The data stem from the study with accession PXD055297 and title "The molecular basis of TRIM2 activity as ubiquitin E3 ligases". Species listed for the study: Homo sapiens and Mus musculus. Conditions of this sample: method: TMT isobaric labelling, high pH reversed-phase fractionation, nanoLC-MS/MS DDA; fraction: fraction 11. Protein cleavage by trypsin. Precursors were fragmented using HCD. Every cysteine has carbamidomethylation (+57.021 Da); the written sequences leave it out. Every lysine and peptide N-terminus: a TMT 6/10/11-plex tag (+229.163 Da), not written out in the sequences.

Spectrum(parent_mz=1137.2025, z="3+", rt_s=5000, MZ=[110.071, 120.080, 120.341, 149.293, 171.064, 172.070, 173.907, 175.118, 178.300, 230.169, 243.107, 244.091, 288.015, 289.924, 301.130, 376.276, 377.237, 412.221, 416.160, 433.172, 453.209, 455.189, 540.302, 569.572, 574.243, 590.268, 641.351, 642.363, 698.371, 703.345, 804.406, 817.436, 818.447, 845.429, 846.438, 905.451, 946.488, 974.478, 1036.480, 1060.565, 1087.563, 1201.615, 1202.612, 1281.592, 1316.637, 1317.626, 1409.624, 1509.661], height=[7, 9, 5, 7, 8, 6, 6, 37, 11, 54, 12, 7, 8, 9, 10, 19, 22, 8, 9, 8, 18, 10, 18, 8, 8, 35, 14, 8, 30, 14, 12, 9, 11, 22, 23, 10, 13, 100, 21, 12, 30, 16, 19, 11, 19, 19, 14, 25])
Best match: FYTGFEINDQTGNALTENEMTTIHYDR, 0.99
Molecular formula: C146[13C]4H222N37[15N]O51S | Bonds covered: 17 of 26 | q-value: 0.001 | Observed mass: 3408.586 Da
Matched peaks: 974.478 b6 | 230.169 tag ion | 175.118 y1 | 590.268 y4 | 698.371 b4 | 1087.563 b7 | 1509.661 y12 | 846.438 b5 iso1 | 377.237 b1 | 845.429 b5 | 1036.480 y8 | 1316.637 b9 | 1202.612 b8 iso1 | 453.209 y3 | 540.302 b2 | 1201.615 b8 | 703.345 y5 | 641.351 b3 | 946.488 a6 | 243.107 GNA internal | 804.406 y6 | 905.451 y7 | 301.130 HY internal | 120.080 imm. F | 244.091 DQ internal | 110.071 imm. H | 172.070 GN internal